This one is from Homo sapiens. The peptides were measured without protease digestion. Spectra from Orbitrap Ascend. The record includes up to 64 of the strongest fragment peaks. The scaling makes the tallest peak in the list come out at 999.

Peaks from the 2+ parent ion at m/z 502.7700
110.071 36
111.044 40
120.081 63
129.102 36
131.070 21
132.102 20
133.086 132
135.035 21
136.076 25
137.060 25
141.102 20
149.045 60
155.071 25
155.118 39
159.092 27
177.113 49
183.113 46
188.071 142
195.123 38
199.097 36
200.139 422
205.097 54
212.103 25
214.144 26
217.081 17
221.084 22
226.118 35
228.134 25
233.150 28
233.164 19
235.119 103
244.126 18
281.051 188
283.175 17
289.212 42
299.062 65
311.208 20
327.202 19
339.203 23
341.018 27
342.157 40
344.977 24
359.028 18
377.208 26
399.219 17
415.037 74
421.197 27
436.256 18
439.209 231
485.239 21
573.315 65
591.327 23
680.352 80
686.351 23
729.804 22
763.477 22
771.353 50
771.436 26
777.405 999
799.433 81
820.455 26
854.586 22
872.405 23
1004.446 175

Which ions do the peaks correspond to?
y1 +W 205.097
y2 +H 342.157
y3 +P 439.209
y6 +GAI 680.352
y7 +P 777.405
b2 +NI 228.134
y3-H2O 421.197
a2 200.139
PGA internal 226.118
PH internal 235.119
IPGA internal 339.203
PGAIP internal 436.256
PGAIPH internal 573.315
imm(H) 110.071
imm(W) 159.092

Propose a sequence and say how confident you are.
NIPGAIPHW - very strong

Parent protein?
Sphingomyelin phosphodiesterase (SMPD1, P17405), residues 527 to 535.

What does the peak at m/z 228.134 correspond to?
m/z 228.134 corresponds to b2, i.e. the first 2 residues (NI), charge 1+.

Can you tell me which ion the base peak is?
At m/z 777.405 the ion is y7, which denotes the last 7 residues (PGAIPHW), charge 1+.